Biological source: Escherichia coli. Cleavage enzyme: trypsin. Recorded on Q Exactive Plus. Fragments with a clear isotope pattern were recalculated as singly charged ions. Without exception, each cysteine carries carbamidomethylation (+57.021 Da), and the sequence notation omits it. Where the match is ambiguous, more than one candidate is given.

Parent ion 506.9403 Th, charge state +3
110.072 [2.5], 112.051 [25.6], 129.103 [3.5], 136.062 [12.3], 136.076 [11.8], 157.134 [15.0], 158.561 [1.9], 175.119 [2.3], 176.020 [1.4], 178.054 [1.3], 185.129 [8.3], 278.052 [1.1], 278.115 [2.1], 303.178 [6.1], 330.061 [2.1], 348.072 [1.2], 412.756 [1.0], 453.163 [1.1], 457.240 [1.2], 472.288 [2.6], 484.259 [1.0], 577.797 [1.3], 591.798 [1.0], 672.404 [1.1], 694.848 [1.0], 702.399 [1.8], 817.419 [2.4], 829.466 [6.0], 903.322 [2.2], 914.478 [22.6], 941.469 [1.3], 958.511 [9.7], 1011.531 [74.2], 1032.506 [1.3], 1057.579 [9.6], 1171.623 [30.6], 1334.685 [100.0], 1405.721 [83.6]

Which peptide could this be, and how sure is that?
IAYNVEAARVEQR, 0.99

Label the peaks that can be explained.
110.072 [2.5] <?>, 112.051 [25.6] <?>, 129.103 [3.5] <?>, 136.062 [12.3] <?>, 136.076 [11.8] <imm(Y)>, 157.134 [15.0] <a2>, 158.561 [1.9] <?>, 175.119 [2.3] <y1>, 176.020 [1.4] <?>, 178.054 [1.3] <?>, 185.129 [8.3] <b2>, 278.052 [1.1] <?>, 278.115 [2.1] <internal YN>, 303.178 [6.1] <y2>, 330.061 [2.1] <?>, 348.072 [1.2] <?>, 412.756 [1.0] <?>, 453.163 [1.1] <?>, 457.240 [1.2] <?>, 472.288 [2.6] <?>, 484.259 [1.0] <?>, 577.797 [1.3] <y10-NH3(2+)>, 591.798 [1.0] <?>, 672.404 [1.1] <?>, 694.848 [1.0] <y12-NH3(2+)>, 702.399 [1.8] <?>, 817.419 [2.4] <?>, 829.466 [6.0] <y7>, 903.322 [2.2] <?>, 914.478 [22.6] <?>, 941.469 [1.3] <?>, 958.511 [9.7] <y8>, 1011.531 [74.2] <?>, 1032.506 [1.3] <?>, 1057.579 [9.6] <y9>, 1171.623 [30.6] <y10>, 1334.685 [100.0] <y11>, 1405.721 [83.6] <y12>

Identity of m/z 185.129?
The ion at m/z 185.129 is b2, corresponding to the first 2 residues (IA), charge 1+.

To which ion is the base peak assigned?
m/z: 1334.685 | Ion: y11 | Description: the last 11 residues (YNVEAARVEQR), charge 1+

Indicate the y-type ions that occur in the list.
y1, y2, y7, y8, y9, y10, y11 and y12.